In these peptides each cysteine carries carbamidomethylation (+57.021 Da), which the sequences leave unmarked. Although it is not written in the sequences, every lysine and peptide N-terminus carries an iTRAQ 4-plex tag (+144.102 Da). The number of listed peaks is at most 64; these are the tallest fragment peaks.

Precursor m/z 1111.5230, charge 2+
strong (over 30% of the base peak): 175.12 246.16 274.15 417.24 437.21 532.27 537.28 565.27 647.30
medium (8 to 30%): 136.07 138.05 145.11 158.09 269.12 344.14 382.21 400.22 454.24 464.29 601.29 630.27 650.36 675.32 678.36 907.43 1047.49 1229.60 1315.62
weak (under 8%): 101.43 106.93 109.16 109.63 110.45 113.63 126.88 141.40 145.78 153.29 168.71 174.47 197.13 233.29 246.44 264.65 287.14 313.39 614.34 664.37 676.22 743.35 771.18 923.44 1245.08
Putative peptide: EYQLNDSAAYYLN[Deamidated]DLER 0.99
Mods: deamidation on N13
Chemical formula: C95[13C]3H144N23[15N]O35
Monoisotopic mass: 2221.0297 Da
Bonds covered: 10 of 16
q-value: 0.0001
Neutral mass: 2221.031 Da
Annotated peaks: 175.12 is y1, 417.24 is y3, 532.27 is y4, 647.30 is y5, 923.44 is y7, 1315.62 is y11, 274.15 is b1, 437.21 is b2, 565.27 is b3, 678.36 is b4, 907.43 is b6, 158.09 is y1-NH3, 287.14 is y2-NH3, 400.22 is y3-NH3, 630.27 is y5-NH3, 1047.49 is b8-H2O, 246.16 is a1, 537.28 is a3, 650.36 is a4, 344.14 is internal LN[Deamidated]D, 136.07 is immonium Y, 145.11 is cleaved tag

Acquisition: Organism(s): Mus musculus. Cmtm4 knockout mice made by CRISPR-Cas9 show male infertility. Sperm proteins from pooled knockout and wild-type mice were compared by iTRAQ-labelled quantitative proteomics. Experimental condition: material: sperm; itraq mix: Cmtm4 knockout and wild type. Proteins were cut into peptides with trypsin. Spectrometer: Q Exactive.